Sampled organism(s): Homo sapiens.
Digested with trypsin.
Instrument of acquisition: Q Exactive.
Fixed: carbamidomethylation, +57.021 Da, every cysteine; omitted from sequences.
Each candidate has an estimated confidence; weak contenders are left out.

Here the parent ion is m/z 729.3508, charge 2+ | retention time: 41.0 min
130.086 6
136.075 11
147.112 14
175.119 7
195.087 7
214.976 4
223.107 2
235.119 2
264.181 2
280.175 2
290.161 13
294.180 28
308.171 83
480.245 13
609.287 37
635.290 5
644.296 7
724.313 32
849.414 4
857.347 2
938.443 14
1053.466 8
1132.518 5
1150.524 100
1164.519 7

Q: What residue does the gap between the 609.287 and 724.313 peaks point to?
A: The observed gap, 115.026, agrees with the residue mass of asparagine (N) with deamidation, 115.027.

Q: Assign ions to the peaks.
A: y10 = 1150.524; b3 = 308.171; y5 = 609.287; y6 = 724.313; y2 = 294.180; y1 = 147.112; y8 = 938.443; y4 = 480.245; b3-H2O = 290.161; y9 = 1053.466; b11 = 1164.519; y11++ = 644.296; int GH = 195.087; y1-NH3 = 130.086; y11-H2O++ = 635.290; y10-H2O = 1132.518; b8 = 849.414; int HP = 235.119; a3 = 280.175

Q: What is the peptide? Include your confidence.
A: {"LGHPDTLN[+0.9840]Q[+0.9840]GEFK": 0.99}

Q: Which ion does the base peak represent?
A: That's y10 at m/z 1150.524, in other words the last 10 residues (PDTLNQGEFK), charge 1+.

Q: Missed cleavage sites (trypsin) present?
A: There are none.

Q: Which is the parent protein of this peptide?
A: Protein S100-A9 (S100A9, P06702), residues 26 to 38.

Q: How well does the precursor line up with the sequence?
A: theoretical_mz=729.3490; error=+2.5 ppm.